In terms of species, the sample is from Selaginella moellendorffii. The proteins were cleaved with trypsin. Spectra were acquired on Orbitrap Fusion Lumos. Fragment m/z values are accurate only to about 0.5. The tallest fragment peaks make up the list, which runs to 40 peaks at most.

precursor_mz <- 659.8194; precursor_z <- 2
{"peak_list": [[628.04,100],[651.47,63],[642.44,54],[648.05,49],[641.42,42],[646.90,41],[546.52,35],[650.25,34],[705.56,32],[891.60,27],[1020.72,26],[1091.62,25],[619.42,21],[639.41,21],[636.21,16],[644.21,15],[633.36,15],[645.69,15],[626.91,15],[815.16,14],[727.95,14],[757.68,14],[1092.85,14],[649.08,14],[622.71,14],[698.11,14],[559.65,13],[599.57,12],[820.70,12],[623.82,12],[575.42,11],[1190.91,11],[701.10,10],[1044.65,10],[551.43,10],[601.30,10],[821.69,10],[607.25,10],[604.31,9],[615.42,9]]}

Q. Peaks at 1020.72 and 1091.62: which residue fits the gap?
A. With a residue mass of 71.04, alanine (A) matches the gap of 70.90.

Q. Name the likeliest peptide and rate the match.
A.
  NLAEADM(+15.99)APDKK (confidence 0.99)

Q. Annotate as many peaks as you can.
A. {"705.56": "y6", "820.70": "y7 +D", "891.60": "y8 +A", "1020.72": "y9 +E", "1091.62": "y10 +A", "546.52": "y10++", "1044.65": "b10"}

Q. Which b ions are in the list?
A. b10.